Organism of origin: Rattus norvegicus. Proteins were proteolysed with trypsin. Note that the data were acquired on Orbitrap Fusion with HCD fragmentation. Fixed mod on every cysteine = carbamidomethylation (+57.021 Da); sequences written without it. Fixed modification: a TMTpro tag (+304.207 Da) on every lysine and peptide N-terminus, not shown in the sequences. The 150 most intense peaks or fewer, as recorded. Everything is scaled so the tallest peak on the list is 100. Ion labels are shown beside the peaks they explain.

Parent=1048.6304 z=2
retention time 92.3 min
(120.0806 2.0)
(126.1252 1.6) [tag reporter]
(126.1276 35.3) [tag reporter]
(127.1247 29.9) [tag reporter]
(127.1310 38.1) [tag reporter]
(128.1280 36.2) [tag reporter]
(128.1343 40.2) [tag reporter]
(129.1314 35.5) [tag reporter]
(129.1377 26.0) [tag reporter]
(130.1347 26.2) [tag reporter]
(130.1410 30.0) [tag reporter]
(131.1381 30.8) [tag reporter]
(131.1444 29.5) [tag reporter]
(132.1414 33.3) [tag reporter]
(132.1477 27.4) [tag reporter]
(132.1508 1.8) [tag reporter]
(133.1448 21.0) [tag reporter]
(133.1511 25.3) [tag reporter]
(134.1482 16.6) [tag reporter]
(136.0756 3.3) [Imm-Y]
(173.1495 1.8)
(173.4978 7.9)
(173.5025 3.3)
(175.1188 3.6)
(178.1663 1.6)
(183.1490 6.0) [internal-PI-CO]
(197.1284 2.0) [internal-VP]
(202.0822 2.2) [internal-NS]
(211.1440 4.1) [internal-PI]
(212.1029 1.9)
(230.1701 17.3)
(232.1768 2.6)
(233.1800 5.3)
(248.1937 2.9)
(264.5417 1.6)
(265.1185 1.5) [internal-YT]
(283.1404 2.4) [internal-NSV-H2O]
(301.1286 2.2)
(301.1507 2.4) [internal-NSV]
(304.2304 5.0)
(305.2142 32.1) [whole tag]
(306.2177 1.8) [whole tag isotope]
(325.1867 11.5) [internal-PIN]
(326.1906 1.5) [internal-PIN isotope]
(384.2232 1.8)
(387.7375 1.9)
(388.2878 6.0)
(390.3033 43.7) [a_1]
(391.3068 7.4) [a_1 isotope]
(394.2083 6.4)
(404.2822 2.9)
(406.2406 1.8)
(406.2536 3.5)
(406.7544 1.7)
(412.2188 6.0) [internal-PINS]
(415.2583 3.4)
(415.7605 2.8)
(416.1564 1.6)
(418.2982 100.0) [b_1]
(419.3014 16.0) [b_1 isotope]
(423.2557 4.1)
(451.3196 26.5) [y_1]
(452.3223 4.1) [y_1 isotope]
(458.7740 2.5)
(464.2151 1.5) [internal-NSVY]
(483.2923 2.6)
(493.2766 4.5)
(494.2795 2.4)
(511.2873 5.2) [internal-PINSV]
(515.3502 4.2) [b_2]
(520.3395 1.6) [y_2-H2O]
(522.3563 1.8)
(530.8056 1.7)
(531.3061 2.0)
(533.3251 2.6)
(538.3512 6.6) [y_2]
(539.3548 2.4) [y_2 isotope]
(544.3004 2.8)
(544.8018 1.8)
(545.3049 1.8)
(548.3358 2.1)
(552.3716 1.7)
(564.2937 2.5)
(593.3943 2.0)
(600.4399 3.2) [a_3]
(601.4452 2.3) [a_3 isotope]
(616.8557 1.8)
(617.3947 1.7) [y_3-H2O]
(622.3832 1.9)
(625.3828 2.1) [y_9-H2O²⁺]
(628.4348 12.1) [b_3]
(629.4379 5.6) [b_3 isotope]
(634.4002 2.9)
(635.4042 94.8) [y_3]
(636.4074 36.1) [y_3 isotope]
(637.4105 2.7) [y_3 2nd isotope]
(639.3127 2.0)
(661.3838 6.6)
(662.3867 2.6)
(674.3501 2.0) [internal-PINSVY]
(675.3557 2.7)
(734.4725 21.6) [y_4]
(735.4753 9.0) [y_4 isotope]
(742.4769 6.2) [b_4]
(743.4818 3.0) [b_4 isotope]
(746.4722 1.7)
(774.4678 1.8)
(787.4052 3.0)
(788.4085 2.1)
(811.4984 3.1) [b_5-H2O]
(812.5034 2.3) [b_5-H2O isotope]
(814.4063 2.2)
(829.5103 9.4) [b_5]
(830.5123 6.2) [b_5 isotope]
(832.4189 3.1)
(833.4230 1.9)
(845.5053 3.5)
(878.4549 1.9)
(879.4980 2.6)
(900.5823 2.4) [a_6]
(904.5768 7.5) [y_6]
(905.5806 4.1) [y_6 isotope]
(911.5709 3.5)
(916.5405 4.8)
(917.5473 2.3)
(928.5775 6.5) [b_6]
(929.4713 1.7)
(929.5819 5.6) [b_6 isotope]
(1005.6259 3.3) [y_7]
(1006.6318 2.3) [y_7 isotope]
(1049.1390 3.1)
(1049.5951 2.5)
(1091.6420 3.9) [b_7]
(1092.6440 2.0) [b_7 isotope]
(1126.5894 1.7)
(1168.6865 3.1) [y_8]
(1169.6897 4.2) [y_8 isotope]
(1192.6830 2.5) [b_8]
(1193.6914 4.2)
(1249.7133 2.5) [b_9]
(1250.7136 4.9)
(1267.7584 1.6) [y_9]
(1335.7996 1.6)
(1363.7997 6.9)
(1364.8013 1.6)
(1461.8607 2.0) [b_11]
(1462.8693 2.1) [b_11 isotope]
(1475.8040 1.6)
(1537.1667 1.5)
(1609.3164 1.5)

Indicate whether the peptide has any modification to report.
Negative.

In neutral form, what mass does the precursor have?
In daltons, 2095.246, from (m/z − 1.00728) × 2.

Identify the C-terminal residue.
Residue: lysine (K).

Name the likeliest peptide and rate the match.
LPINSVYTGIVPSK
Confidence: very high

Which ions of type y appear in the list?
y1, y2, y3, y4, y6, y7, y8 and y9.

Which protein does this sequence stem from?
Mitochondrial antiviral-signaling protein (Mavs, Q66HG9), residues 329 to 342.

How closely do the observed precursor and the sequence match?
The calculated m/z comes out at 1048.6342, for an error of -3.6 ppm.